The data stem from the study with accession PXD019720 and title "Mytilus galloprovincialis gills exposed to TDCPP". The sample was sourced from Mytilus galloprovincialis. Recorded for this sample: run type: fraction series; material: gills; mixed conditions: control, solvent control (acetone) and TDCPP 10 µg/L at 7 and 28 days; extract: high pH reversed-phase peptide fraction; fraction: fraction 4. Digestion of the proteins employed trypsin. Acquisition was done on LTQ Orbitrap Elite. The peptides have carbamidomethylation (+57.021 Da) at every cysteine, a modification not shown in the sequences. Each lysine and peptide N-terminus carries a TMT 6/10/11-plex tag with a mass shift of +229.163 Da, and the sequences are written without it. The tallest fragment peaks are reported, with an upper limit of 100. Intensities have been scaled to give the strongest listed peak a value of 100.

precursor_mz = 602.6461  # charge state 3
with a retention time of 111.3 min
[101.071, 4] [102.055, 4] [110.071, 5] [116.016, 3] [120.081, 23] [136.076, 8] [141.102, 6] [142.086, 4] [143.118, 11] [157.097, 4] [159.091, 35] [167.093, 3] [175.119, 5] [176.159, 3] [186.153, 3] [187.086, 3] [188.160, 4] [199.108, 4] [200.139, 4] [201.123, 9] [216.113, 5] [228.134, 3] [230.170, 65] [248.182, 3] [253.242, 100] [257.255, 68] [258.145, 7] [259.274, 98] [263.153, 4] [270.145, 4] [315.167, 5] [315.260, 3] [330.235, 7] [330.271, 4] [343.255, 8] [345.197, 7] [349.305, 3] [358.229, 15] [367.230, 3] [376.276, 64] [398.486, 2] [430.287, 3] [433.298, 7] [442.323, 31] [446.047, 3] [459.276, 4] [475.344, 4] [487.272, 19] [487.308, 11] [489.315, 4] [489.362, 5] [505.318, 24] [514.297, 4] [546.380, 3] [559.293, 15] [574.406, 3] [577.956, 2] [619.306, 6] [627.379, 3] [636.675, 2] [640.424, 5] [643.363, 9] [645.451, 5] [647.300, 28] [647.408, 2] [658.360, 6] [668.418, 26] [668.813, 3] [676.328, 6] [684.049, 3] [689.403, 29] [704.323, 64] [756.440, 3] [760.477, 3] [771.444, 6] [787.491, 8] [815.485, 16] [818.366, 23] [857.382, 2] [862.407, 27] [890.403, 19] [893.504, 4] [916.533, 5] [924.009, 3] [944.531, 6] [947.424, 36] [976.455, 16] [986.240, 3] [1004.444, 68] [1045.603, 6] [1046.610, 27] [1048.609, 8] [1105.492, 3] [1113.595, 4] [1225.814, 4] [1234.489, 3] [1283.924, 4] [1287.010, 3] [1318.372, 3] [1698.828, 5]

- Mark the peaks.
  101.07,imm Q
102.06,imm E
159.09,imm W
228.13,internal GGI
230.17,intact tag
258.15,internal GIS
315.17,internal GGIS
330.24,a1+
358.23,b1+
376.28,y1+
459.28,a2+
487.27,b2+
487.31,y2-H2O+
505.32,y2+
619.31,a3+
647.30,b3+
676.33,a4+
689.40,y4+
704.32,b4+
862.41,a5+
890.40,b5+
916.53,y7+
947.42,b6+
976.46,a7+
1004.44,b7+

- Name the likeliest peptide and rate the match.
  1. QECGWGGISPEK [almost certain, 99%]

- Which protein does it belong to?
  P-type domain-containing protein (MGAL_10B026390, A0A8B6FNS5), residues 30 to 41; number of other genes with the same peptide: 1.

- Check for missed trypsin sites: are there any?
  Zero missed sites.

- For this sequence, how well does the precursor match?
  The computed m/z is 602.6467; the error is therefore -1.0 ppm.

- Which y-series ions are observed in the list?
  y1, y2, y4 and y7.